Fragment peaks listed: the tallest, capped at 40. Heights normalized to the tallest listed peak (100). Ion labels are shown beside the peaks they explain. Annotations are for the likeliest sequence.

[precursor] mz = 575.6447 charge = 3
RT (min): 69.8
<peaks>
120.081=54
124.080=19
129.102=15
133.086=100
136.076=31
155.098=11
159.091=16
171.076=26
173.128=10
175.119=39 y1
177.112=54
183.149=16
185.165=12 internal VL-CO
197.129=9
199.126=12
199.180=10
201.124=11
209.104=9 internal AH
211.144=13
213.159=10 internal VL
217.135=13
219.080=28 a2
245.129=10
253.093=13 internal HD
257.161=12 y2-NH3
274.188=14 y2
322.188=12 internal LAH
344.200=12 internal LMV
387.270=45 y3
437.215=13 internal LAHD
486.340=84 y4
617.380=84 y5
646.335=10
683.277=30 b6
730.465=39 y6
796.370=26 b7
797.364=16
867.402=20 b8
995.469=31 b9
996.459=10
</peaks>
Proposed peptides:
#1 DMLAHDIAQLMVLVR: 99%
Modified residues: none | Calculated monoisotopic mass: 1723.9113 Da | Error: +0.5 ppm | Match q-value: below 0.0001 | Protein match: EH domain-containing protein 3 (Ehd3, Q9QXY6) | Protein's organism: Mus musculus | Neutral mass: 1723.912 Da | Cleavage: one end was not made by the enzyme

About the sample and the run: Species: Mus musculus. Sample details: material: kidney mitochondrial membranes; genotype: wild type; health: healthy; time: age 4-5 weeks. The digest was prepared with trypsin. Instrument: Q Exactive HF; fragmentation: HCD.